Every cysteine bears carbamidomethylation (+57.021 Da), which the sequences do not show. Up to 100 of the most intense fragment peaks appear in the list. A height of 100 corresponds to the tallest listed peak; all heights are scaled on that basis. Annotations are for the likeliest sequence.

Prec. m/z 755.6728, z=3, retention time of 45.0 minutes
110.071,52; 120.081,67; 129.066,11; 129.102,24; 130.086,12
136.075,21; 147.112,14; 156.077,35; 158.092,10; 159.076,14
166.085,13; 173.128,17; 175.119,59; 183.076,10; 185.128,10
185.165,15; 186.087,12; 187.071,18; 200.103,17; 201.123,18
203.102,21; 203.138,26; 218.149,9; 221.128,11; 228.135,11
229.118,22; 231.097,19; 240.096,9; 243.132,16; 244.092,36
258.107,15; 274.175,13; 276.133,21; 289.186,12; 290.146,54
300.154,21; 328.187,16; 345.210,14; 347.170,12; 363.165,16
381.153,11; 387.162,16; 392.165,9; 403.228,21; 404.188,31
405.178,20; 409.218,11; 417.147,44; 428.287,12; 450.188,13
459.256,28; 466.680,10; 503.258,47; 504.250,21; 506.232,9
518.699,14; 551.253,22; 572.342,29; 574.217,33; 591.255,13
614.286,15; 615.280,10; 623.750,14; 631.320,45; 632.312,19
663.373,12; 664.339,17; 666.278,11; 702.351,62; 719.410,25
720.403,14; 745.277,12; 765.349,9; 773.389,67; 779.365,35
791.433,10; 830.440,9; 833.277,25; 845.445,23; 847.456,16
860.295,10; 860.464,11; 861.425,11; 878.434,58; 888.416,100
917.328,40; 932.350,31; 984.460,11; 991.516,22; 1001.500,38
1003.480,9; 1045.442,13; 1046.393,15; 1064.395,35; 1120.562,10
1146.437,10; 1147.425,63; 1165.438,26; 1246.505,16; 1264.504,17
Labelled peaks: 175.12: y(1); 290.15: y(2); 404.19: y(3); 503.26: y(4); 631.32: y(5); 702.35: y(6); 773.39: y(7); 888.42: y(8); 1001.50: y(9); 231.10: b(2); 745.28: b(6); 917.33: b(8); 1064.40: b(9); 1165.44: b(10); 1264.50: b(11); 158.09: y(1)-NH3; 387.16: y(3)-NH3; 614.29: y(5)-NH3; 1046.39: b(9)-H2O; 1147.43: b(10)-H2O; 574.22: b(10)-H2O++; 1246.51: b(11)-H2O; 623.75: b(11)-H2O++; 203.10: a(2); 159.08: int(DA-CO); 173.13: int(TV-CO); 187.07: int(DA); 200.10: int(AQ); 201.12: int(TV); 228.14: int(QV); 229.12: int(LD); 258.11: int(DAA); 300.15: int(LDA); 328.19: int(VLD); 110.07: immonium H; 120.08: immonium F
Rank 1: TEFDHDN[Deamidated]GFTVLDAAQVNDR
ID confidence: very high
Also possible: n/a
Monoisotopic mass: 2263.9982 Da | Explained intensity: 51% | Bond coverage: 14 of 19 | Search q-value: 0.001 | Observed mass: 2263.997 Da | Order taken from the database: T1-E2, F3-D6, N7-G8

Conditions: Proteins were cut into peptides with trypsin. Spectra were recorded on Q Exactive using HCD fragmentation.